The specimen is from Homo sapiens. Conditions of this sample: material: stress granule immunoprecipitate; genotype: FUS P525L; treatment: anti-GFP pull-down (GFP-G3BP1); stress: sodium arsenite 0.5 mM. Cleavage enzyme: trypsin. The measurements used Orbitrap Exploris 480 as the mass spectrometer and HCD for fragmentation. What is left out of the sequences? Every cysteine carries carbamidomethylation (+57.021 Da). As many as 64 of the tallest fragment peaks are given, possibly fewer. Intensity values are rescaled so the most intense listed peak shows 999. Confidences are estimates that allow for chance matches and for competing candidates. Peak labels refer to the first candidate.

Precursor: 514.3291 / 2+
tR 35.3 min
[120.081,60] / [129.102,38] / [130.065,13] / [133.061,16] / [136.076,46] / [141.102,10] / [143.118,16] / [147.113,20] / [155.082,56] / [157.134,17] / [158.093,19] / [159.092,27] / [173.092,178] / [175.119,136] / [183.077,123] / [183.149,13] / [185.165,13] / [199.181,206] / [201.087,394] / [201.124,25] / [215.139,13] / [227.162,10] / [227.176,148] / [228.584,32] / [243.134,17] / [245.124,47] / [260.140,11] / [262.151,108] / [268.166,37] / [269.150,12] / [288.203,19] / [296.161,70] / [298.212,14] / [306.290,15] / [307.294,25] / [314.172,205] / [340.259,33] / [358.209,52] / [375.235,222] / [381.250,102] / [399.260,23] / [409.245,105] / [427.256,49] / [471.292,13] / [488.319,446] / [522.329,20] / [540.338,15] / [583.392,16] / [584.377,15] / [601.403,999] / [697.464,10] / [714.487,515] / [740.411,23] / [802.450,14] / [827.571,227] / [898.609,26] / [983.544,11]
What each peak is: 175.12 [y1 +R], 262.15 [y2 +S], 375.24 [y3 +L], 488.32 [y4 +I], 601.40 [y5 +L], 714.49 [y6 +I], 827.57 [y7 +L], 898.61 [y8 +A], 201.09 [b2 +EA], 314.17 [b3 +L], 427.26 [b4 +I], 540.34 [b5 +L], 158.09 [y1-17], 245.12 [y2-17], 358.21 [y3-17], 471.29 [y4-17], 583.39 [y5-18], 584.38 [y5-17], 697.46 [y6-17], 183.08 [b2-18], 296.16 [b3-18], 409.25 [b4-18], 522.33 [b5-18], 173.09 [a2], 399.26 [a4], 199.18 [int. LI-28], 201.12 [int. LS], 227.18 [int. LI], 298.21 [int. ALI], 340.26 [int. LIL]
Match: EALILILSR (prob. 0.99)
Chemical formula: C47H86N12O13 | Intensity explained: 87% | Source protein: Ninein (NIN, Q8N4C6) | Protein positions: 69-77